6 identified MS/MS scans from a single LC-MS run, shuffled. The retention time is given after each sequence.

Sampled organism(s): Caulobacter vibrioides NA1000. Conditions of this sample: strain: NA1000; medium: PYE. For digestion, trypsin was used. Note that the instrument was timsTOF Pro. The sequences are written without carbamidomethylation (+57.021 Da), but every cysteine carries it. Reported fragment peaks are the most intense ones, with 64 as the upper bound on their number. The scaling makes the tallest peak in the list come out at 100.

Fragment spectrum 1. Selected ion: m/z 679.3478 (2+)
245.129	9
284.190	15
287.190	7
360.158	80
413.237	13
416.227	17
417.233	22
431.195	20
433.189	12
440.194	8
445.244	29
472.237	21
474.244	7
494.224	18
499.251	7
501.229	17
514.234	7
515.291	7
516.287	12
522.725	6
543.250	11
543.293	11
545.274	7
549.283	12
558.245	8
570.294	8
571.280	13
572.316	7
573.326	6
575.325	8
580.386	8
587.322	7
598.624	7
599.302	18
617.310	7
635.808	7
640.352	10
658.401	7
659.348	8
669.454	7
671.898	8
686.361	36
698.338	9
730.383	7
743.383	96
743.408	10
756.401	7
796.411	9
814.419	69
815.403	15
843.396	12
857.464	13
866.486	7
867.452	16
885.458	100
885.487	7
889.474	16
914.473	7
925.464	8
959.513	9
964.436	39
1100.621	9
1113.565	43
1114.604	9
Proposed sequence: LMDLAAGNGVFLH
Confidence in the match: near certain, 99%
Marked peaks: b2 (245.129), b3 (360.158), y3 (416.227), internal MDLA (431.195), y4 (515.291), y5 (572.316), y6 (686.361), y7 (743.383), y8 (814.419), a9 (815.403), b9 (843.396), y9 (885.458), y11 (1113.565)
Eluted at 45.8 min

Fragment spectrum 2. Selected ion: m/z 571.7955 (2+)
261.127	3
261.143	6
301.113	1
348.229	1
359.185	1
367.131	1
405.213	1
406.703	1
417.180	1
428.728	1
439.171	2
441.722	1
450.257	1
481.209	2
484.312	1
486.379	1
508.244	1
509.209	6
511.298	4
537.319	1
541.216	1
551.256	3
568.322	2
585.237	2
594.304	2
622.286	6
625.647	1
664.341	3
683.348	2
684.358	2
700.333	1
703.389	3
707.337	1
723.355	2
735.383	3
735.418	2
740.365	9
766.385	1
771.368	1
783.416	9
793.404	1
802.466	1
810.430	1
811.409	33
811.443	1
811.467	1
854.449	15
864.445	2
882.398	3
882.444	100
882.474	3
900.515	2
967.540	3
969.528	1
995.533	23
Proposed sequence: FLLHGDGAAIE
Confidence in the match: near certain, 99%
Marked peaks: y2 (261.143), internal GDGA (301.113), internal HGDG (367.131), b9 2+ (441.722), b4 (511.298), b5 (568.322), b6 (683.348), b7 (740.365), a8 (783.416), b8-H2O (793.404), b8 (811.409), a9 (854.449), b9-H2O (864.445), b9 (882.444), b10 (995.533)
Eluted at 32.7 min

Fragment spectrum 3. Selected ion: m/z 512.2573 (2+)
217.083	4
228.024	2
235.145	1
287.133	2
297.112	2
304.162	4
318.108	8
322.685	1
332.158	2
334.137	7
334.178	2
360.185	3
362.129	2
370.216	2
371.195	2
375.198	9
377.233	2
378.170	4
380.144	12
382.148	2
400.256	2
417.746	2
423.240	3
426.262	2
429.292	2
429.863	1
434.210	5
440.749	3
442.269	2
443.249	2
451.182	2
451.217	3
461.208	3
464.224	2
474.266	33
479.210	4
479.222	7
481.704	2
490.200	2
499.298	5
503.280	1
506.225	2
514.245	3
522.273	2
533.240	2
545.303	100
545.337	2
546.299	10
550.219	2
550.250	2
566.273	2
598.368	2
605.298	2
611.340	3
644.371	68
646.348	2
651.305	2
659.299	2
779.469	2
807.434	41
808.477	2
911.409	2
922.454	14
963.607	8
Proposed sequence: TDYVAVAER
Confidence in the match: near certain, 99%
Marked peaks: b2 (217.083), y2-NH3 (287.133), y2 (304.162), y6 2+ (322.685), internal YVA (334.178), y3 (375.198), b3 (380.144), a4 (451.217), y4 (474.266), b4 (479.210), y5 (545.303), b5 (550.250), y6 (644.371), y7 (807.434), y8 (922.454)
Eluted at 22.5 min

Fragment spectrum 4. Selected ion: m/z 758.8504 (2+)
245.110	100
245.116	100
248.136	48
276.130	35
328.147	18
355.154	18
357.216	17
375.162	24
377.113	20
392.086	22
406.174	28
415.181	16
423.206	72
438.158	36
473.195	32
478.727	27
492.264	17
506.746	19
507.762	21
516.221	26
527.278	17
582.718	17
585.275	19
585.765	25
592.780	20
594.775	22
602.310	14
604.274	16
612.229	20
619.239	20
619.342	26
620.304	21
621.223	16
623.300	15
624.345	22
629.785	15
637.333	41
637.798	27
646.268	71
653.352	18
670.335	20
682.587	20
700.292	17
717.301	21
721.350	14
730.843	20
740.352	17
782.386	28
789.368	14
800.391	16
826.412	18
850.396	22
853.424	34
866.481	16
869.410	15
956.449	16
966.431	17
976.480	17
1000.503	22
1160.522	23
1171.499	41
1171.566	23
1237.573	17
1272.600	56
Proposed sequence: QFFLTYAQGDTPE
Confidence in the match: near certain, 99%
Marked peaks: y2 (245.116), a2 (248.136), b2 (276.130), y3-H2O (328.147), b3-NH3 (406.174), b3 (423.206), b5-NH3 (620.304), b5 (637.333), y6 (646.268), y7-NH3 (700.292), y7 (717.301), b6-H2O (782.386), b6 (800.391), b7-H2O (853.424), b11 (1272.600)
Eluted at 45.3 min

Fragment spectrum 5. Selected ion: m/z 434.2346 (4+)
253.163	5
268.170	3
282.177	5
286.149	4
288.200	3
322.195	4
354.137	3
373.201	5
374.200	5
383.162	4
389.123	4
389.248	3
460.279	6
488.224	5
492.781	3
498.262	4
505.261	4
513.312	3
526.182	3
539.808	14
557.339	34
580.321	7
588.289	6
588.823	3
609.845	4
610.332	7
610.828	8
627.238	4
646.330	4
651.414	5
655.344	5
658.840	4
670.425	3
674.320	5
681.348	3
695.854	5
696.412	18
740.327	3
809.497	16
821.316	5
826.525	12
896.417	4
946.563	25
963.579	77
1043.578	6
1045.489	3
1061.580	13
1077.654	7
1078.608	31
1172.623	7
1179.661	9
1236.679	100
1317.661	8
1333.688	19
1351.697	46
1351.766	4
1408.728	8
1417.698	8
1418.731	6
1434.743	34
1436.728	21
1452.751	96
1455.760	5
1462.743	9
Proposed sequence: PAITDGTDHIRPATLR
Confidence in the match: near certain, 99%
Marked peaks: b3 (282.177), y2 (288.200), internal TDH (354.137), y3 (389.248), y4 (460.279), b5 (498.262), y9 2+ (539.808), y5 (557.339), y11-H2O 2+ (609.845), y11-NH3 2+ (610.332), y11-NH3 2+ 13C (610.828), y6-NH3 (696.412), y7-NH3 (809.497), y7 (826.525), y8-NH3 (946.563), y8 (963.579), y9-NH3 (1061.580), y9 (1078.608), y10 (1179.661), y11 (1236.679), y12-H2O (1333.688), y12 (1351.697), y13-H2O (1434.743), y13 (1452.751)
Eluted at 24.1 min

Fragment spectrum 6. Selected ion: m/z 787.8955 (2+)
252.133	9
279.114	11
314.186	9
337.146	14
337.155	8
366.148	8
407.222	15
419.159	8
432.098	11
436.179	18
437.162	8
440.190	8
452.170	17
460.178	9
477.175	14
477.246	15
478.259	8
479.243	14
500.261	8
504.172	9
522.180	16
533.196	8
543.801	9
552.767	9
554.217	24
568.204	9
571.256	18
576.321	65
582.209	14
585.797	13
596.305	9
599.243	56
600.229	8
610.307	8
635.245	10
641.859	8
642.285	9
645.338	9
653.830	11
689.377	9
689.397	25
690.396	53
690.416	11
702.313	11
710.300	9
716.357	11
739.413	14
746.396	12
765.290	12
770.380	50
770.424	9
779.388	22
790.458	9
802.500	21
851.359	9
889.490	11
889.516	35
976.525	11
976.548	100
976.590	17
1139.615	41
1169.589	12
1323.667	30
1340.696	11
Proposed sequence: FSSNYSSLIVAMGAK
Confidence in the match: near certain, 99%
Marked peaks: b4-NH3 (419.159), b4 (436.179), y5 (477.246), y6 (576.321), b5-NH3 (582.209), b5 (599.243), y7 (689.397), precursor-NH3 2+ (779.388), y8 (802.500), y9 (889.516), y10 (976.548), y11 (1139.615), b11 (1169.589), y13-NH3 (1323.667), y13 (1340.696)
Eluted at 44.8 min